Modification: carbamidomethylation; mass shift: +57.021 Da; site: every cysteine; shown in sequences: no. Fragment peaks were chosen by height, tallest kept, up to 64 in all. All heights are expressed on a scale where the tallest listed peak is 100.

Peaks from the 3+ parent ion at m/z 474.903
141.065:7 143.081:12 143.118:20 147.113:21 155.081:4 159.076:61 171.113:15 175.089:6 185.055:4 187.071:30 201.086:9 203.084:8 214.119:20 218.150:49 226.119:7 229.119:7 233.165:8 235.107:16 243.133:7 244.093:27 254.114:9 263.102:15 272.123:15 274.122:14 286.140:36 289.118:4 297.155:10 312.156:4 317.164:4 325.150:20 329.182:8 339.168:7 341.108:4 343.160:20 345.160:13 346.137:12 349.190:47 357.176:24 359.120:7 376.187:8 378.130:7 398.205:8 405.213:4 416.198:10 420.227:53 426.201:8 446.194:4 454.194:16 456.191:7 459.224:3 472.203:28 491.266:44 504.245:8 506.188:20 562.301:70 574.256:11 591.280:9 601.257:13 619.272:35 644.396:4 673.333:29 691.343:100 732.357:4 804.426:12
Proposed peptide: DAGLDFIEAAAMAK 0.99
Mods: none
Intensity explained: 83%
Organism: Bdellovibrio bacteriovorus
Order taken from the database: D1-A2
Matched peaks: 147.113 (y1); 218.150 (y2); 349.190 (y3); 420.227 (y4); 491.266 (y5); 562.301 (y6); 691.343 (y7); 804.426 (y8); 187.071 (b2); 244.093 (b3); 357.176 (b4); 472.203 (b5); 619.272 (b6); 732.357 (b7); 673.333 (y7-H2O); 339.168 (b4-H2O); 454.194 (b5-H2O); 601.257 (b6-H2O); 159.076 (a2); 329.182 (a4); 591.280 (a6); 143.081 (AA internal); 143.118 (GL-CO internal); 171.113 (GL internal); 175.089 (AM-CO internal); 201.086 (EA internal); 203.084 (AM internal); 214.119 (AAA internal); 229.119 (LD internal); 235.107 (DF-CO internal); 243.133 (IE internal); 254.114 (EAA-H2O internal); 263.102 (DF internal); 272.123 (EAA internal); 274.122 (AAM internal); 286.140 (GLD internal); 343.160 (EAAA internal); 345.160 (AAAM internal); 376.187 (LDF internal)

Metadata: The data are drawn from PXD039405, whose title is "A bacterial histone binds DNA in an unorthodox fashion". Cleaved with trypsin. Spectra were acquired by HCD fragmentation.